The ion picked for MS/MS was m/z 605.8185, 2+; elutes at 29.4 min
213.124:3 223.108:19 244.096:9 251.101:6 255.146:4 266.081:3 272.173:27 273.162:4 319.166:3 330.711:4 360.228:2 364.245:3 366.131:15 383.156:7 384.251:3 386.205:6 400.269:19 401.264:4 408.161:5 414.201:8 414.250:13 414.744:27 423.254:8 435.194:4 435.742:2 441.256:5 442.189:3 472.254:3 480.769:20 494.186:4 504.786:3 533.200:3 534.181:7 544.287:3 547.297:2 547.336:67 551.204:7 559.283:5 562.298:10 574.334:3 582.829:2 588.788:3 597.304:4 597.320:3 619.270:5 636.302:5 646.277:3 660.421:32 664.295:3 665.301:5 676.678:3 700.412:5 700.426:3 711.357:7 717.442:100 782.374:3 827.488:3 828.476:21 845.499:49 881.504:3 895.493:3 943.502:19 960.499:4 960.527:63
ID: SYDQGLFKPR
Est. probability: 0.99
Modifications: none
Formula: C55H83N15O16
Calculated mass: 1209.6142 Da
Precursor mass error: +6.8 ppm
Share of listed intensity explained: 80%
Annotation: 272.17 is y_2 | 400.27 is y_3 | 547.34 is y_4 | 660.42 is y_5 | 330.71 is y_5^2 | 717.44 is y_6 | 845.50 is y_7 | 423.25 is y_7^2 | 960.53 is y_8 | 480.77 is y_8^2 | 562.30 is y_9^2 | 251.10 is b_2 | 366.13 is b_3 | 494.19 is b_4 | 551.20 is b_5 | 664.30 is b_6 | 255.15 is y_2-17 | 700.41 is y_6-17 | 828.48 is y_7-17 | 414.74 is y_7-17^2 | 943.50 is y_8-17 | 472.25 is y_8-17^2 | 533.20 is b_5-18 | 534.18 is b_5-17 | 646.28 is b_6-18 | 223.11 is a_2 | 636.30 is a_6 | 597.30 is precursor-17^2 | 414.20 is internal DQGL

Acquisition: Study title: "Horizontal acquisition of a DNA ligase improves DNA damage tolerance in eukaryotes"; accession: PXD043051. Sample origin: Adineta vaga. Experimental condition: material: whole animal soluble protein extract. For digestion, trypsin was used. Measured on timsTOF Pro.